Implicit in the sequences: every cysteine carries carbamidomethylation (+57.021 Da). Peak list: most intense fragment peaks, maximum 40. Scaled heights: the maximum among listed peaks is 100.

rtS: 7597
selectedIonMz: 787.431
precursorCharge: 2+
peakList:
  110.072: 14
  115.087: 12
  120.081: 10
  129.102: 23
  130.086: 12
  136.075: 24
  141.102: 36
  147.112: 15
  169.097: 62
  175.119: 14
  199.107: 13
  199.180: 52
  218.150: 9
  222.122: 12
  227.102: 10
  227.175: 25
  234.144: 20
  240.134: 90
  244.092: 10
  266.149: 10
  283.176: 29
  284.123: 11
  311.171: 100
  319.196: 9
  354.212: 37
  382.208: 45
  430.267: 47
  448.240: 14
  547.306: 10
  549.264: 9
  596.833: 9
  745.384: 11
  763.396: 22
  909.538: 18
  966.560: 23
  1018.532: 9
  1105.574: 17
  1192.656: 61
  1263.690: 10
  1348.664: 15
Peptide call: APAAAPEGPPATLPVSK
Conf.: near certain, 99%
Formula: C71H116N18O22
Monoisotopic mass: 1572.8512 Da
Matched intensity: 72%
Measured neutral mass: 1572.847 Da
Order not fixed by the main ion series: A1-P2, P6-E7, P9-L13, P14-V15
Assigned peaks: b4+ (311.171), b3+ (240.134), b2+ (169.097), y12+ (1192.656), y4+ (430.267), b5+ (382.208), a5+ (354.212), a2+ (141.102), a4+ (283.176), y1-H2O+ (129.102), y10+ (966.560), y2+ (234.144), y9+ (909.538), y1+ (147.112), int PE-CO (199.107), y1-NH3+ (130.086), b3-H2O+ (222.122), int PEG (284.123), y13+ (1263.690), int PE (227.102), int PPA (266.149), y12++ (596.833), int PEGPPA (549.264)

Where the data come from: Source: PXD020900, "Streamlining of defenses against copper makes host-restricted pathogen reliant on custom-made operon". The sample was obtained from Bordetella bronchiseptica. Recorded for this sample: material: cells; medium: Stainer-Scholte medium. enzyme=trypsin. Data acquired on Q Exactive.